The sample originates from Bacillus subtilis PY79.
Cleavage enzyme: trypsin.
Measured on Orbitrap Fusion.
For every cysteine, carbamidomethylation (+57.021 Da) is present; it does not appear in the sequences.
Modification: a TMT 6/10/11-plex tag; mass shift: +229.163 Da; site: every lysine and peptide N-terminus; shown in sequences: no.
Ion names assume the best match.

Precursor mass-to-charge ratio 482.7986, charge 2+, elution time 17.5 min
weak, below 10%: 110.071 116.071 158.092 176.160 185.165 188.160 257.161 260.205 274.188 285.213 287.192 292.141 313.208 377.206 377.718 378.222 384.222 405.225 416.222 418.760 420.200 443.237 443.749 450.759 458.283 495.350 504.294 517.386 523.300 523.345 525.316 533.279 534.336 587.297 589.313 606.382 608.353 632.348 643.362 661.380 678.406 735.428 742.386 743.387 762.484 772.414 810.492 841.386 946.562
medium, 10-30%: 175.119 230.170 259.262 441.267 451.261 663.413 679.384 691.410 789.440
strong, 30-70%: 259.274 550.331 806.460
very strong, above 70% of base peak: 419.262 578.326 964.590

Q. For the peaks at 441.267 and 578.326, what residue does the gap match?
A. Here the gap is 137.059, a match for histidine (H) with its residue mass of 137.059.

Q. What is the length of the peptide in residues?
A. The peptide is 7 residues long.

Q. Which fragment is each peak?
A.
  110.071 Imm-H
  158.092 y1-NH3
  175.119 y1
  230.170 intact tag
  257.161 y2-NH3
  274.188 y2
  287.192 b1
  292.141 PGH internal
  405.225 PGHL internal
  441.267 b3
  504.294 PGHLV internal
  550.331 a4
  578.326 b4
  661.380 y6-NH3
  663.413 a5
  678.406 y6
  691.410 b5
  964.590 p

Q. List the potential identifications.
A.
* GPGHLVR [very high, 98%]